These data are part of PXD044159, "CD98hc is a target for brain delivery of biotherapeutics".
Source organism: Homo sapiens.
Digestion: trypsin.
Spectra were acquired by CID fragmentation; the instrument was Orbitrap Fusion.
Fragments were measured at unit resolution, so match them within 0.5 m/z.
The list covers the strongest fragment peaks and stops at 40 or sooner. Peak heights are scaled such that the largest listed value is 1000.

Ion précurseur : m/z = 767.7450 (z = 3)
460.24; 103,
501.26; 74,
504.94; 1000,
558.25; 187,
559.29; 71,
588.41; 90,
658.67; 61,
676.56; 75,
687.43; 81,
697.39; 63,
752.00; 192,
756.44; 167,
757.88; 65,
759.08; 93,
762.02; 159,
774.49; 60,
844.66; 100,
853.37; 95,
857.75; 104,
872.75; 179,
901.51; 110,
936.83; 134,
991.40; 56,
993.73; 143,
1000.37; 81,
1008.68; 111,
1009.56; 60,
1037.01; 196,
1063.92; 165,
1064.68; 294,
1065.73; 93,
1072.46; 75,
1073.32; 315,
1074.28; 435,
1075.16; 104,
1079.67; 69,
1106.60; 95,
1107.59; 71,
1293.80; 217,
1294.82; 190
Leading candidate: [TMT6plex]-SLASVSYAAVDFFRPSAQR (confidence 99%)
Chemical formula: C101[13C]4H162N27[15N]O30
Calculated monoisotopic mass: 2300.2116 Da
Error: +0.7 ppm
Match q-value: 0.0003
Source protein: ATP-dependent RNA helicase DDX50 (DDX50, Q9BQ39)
Protein positions: 533-551
Species: Homo sapiens
Order not fixed by the main ion series: S1-L2, A3-S4, Y7-A9, V10-R14, P15-A17, Q18-R19
What each peak is: 504.94 -> y8^2 or b8^2, 588.41 -> b4, 687.43 -> b5, 697.39 -> y6-NH3, 762.02 -> precursor-H2O^3, 774.49 -> b6, 857.75 -> y15^2, 872.75 -> b14^2, 936.83 -> y17^2, 1000.37 -> b17^2, 1008.68 -> y8 or b8, 1079.67 -> b9, 1106.60 -> y9-NH3, 1107.59 -> y9-NH3+i, 1293.80 -> y11 or b11